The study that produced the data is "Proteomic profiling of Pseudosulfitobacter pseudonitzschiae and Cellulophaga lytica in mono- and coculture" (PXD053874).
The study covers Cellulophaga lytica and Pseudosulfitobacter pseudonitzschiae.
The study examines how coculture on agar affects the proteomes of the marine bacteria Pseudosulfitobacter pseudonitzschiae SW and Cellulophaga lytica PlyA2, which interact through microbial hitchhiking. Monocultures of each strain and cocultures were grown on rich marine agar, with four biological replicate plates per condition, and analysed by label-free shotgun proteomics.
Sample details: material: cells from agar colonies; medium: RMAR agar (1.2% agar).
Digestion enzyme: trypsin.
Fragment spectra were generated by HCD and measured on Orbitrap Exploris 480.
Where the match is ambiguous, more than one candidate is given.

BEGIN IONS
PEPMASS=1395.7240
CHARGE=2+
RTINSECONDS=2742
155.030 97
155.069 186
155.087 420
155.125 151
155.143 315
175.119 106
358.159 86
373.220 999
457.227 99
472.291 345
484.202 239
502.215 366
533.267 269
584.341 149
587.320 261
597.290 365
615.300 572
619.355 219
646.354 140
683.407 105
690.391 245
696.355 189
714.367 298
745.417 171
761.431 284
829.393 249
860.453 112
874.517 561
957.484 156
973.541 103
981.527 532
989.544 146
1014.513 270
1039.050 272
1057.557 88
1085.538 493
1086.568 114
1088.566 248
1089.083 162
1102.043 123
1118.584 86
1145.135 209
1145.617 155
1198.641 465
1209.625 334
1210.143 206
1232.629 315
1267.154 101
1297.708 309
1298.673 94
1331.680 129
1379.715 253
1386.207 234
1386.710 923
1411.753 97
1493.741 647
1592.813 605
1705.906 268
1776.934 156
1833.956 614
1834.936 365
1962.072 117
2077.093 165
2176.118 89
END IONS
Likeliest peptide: GTVDEIVDKGAIVNFNEDIAAFVPTR [0.99]
Formula: C124H196N32O41 | Calculated mass: 2789.4236 Da | Mass error: +3.5 ppm | Matched intensity: 76% | Bonds covered: 21 of 25 | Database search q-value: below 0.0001 | Observed mass: 2789.433 Da | Stretches of unproven order: G1-V3, D4-E5, P24-T25
Identified fragments: y1 at 175.119; int(DEI) at 358.159; y3 at 373.220; y4 at 472.291; b5-H2O at 484.202; b5 at 502.215; b6-H2O at 597.290; b6 at 615.300; y5 at 619.355; y6 at 690.391; b7-H2O at 696.355; b7 at 714.367; y7 at 761.431; b8 at 829.393; y8 at 874.517; b9 at 957.484; y18(2+) at 981.527; y9 at 989.544; b10 at 1014.513; y19(2+) at 1039.050; a11 at 1057.557; b11 at 1085.538; y20(2+) at 1088.566; y10 at 1118.584; y21(2+) at 1145.135; b12 at 1198.641; b23(2+) at 1209.625; y11 at 1232.629; y23(2+) at 1267.154; b13 at 1297.708; y12 at 1379.715; prec-H2O(2+) at 1386.710; b14 at 1411.753; y13 at 1493.741; y14 at 1592.813; y15 at 1705.906; y16 at 1776.934; y17 at 1833.956; y18 at 1962.072; y19 at 2077.093; y20 at 2176.118